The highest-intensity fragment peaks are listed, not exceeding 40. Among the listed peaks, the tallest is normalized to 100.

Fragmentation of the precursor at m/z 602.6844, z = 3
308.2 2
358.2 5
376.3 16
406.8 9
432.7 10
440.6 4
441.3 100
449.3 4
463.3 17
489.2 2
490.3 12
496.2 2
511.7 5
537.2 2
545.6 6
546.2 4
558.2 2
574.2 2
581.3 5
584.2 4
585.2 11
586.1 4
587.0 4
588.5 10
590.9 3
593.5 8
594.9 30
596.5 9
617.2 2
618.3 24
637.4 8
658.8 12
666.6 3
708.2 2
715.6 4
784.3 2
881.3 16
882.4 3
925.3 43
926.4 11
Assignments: 441.3 (y5(2+)) | 925.3 (b7) | 594.9 (y8(2+)) | 618.3 (b4) | 463.3 (b7(2+)) | 881.3 (y5) | 376.3 (y1) | 490.3 (y2) | 658.8 (b10(2+)) | 926.4 (b7 isotope) | 585.2 (b9(2+)) | 406.8 (b6(2+)) | 637.4 (y3) | 511.7 (b8(2+)) | 546.2 (y7(2+)) | 882.4 (y5 isotope)
Proposed sequence: [+229.1629]-SGLMPPLPFFNK[+229.1629]
Estimated confidence: 0.99
Modifications: a TMT 6/10/11-plex tag on the N-terminus and a TMT 6/10/11-plex tag on K12; Mass error: -0.1 ppm; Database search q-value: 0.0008; Source protein: Reticulon-1 (Rtn1, Q8K0T0); Location: 579-590; Protein's organism: Mus musculus; Observed mass: 1805.031 Da; Termini: one end was not made by the enzyme

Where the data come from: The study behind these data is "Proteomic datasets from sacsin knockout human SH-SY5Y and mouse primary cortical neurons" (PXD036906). The sample was taken from Mus musculus. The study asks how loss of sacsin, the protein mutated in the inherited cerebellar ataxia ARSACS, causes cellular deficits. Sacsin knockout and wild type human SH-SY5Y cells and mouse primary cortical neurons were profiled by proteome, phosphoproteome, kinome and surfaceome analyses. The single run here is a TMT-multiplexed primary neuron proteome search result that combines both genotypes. The protease here was trypsin. MS2 fragmentation method: CID. Low-resolution MS/MS; allow 0.5 m/z on fragment masses.